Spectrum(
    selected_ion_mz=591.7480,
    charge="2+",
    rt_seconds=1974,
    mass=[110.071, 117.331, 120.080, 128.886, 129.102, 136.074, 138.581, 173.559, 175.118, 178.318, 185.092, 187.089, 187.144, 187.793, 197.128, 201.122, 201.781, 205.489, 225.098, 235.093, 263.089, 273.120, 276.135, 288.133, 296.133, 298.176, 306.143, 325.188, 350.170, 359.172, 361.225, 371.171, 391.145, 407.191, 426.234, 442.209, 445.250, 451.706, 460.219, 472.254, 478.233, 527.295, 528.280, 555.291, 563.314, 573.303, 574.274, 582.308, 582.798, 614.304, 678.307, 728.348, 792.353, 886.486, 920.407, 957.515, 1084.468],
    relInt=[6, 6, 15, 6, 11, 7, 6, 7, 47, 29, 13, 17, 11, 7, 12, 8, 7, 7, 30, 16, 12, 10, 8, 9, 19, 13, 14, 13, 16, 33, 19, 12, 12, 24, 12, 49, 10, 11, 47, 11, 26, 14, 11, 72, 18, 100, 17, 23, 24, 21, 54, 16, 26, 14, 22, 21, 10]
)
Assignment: MMQNPM(+15.99)MQR - 50%; alternatively MMQNPMM(+15.99)QR - 45%
Protein match: BY PROTMAP: gi|472581914|gb|EMS19622.1| tetratricopeptide repeat containing protein [Rhodosporidium toruloides NP11] gi|647394959|emb|CDR36195.1| RHTO0S01e16336g1_1 [Rhodosporidium toruloides] (FGENESH: predicted gene_1.747, A0A0K3CCJ5)
Residues: 281-289
Species: Rhodotorula toruloides
Peak labels for the leading candidate:
y1+ 175.118
a2+ 235.093
b2+ 263.089
b3+ 391.145
y5-CH4SO+ 614.304
y5+ 678.307
y6-CH4SO+ 728.348
y6+ 792.353
y7+ 920.407

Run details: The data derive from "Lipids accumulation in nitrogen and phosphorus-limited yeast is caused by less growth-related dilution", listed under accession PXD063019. The study covers Yarrowia lipolytica and Rhodotorula toruloides. Sample details: strain: IFO0880; material: cells; method: label-free data-dependent acquisition, Orbitrap Fusion Lumos. The sample was digested using trypsin. MS2 fragmentation method: HCD.